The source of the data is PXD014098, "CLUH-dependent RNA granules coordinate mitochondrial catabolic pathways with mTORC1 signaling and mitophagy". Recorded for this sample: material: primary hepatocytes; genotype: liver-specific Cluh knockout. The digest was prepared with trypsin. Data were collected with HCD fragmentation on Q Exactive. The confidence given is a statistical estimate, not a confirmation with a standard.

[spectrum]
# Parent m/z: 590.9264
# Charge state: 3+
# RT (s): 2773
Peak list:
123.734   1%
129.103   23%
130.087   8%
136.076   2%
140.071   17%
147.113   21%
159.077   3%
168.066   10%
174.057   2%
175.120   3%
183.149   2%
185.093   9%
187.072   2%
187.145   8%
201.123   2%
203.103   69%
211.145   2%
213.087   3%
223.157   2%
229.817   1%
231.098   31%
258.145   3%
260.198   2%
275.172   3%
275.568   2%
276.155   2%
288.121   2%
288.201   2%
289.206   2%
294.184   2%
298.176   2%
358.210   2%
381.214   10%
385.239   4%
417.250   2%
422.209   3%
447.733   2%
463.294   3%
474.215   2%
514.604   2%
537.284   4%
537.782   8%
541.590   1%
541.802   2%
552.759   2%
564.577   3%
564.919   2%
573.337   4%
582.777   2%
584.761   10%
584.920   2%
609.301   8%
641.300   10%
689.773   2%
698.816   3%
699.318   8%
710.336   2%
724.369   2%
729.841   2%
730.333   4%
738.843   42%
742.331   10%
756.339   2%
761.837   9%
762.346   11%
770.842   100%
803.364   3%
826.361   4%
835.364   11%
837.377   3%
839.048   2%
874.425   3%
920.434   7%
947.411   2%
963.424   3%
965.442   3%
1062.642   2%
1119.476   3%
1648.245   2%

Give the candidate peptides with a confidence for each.
TEGSDLC[Carbamidomethyl]DRVSEM[Oxidation]QK (99%)

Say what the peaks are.
mz,ion
147.113,y1 +K
275.172,y2 +Q
422.209,y3 +M[Oxidation]
584.761,y9 2+
641.300,y10 2+ +L
698.816,y11 2+ +D
742.331,y12 2+ +S
770.842,y13 2+ +G
835.364,y14 2+ +E
231.098,b2 +TE
288.121,b3 +G
129.103,y1-H2O
130.087,y1-NH3
258.145,y2-NH3
358.210,y3-CH4SO
552.759,y9-CH4SO 2+
609.301,y10-CH4SO 2+
710.336,y12-CH4SO 2+
738.843,y13-CH4SO 2+
761.837,y13-H2O 2+
803.364,y14-CH4SO 2+
826.361,y14-H2O 2+
213.087,b2-H2O
203.103,a2
584.920,precursor-H2O 3+
159.077,internal EG-CO
187.072,internal EG

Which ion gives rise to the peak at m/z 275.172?
Identity of m/z 275.172: y2 - the last 2 residues (QK), charge 1+.

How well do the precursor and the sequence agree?
The m/z should be 590.9259 in theory, so the error is +0.8 ppm.

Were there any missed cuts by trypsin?
The enzyme failed to cut after R9, giving a count of 1.

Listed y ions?
y1, y2, y3, y9, y10, y11, y12, y13 and y14.